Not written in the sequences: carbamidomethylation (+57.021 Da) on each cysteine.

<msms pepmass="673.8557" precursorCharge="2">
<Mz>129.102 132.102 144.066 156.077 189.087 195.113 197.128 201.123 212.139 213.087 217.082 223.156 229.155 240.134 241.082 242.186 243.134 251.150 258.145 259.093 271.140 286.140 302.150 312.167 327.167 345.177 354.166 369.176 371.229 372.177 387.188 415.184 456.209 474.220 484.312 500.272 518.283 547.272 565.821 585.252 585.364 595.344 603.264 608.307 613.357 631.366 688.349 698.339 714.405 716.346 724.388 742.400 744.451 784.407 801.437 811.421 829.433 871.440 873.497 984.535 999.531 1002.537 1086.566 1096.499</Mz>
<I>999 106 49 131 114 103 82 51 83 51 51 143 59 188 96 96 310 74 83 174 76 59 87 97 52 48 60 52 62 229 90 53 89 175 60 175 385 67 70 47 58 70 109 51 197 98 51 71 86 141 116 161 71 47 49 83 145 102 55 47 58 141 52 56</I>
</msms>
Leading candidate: DTKEELIKEEL
Posterior probability: 99%
Modified residues: none; Chemical formula: C58H99N13O23; Bonds covered: 8 of 10; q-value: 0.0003
Ions assigned: 132.102: y1, 189.087: a2, 217.082: b2, 240.134: internal KE-H2O, 241.082: internal EE-H2O, 242.186: internal IK, 243.134: y2-H2O, 258.145: internal KE, 259.093: internal EE, 327.167: b3-H2O, 345.177: b3, 369.176: internal KEE-H2O, 371.229: internal IKE, 372.177: y3-H2O, 387.188: internal KEE, 456.209: b4-H2O, 474.220: b4, 484.312: internal ELIK, 500.272: y4-H2O, 518.283: y4, 565.821: y9(2+), 585.252: b5-H2O, 603.264: b5, 608.307: b10(2+), 613.357: y5-H2O, 631.366: y5, 688.349: a6, 698.339: b6-H2O, 716.346: b6, 744.451: y6, 801.437: a7, 811.421: b7-H2O, 829.433: b7, 873.497: y7, 984.535: y8-H2O, 1002.537: y8, 1086.566: b9

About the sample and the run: The biological material was derived from Caenorhabditis elegans. Recorded for this sample: strain: syp-4::ha(ie29); gfp::cosa-1(meIs8); genotype: HA-tagged SYP-4, GFP-tagged COSA-1; material: meiotic nuclei from germline; time: young adult (48 hours after L1); medium: peptone-enriched nematode growth medium with E. coli OP50; treatment: bait: anti-HA antibody (SYP-4::HA); extract: anti-HA immunoprecipitation, in-gel digestion. Protease used: chymotrypsin.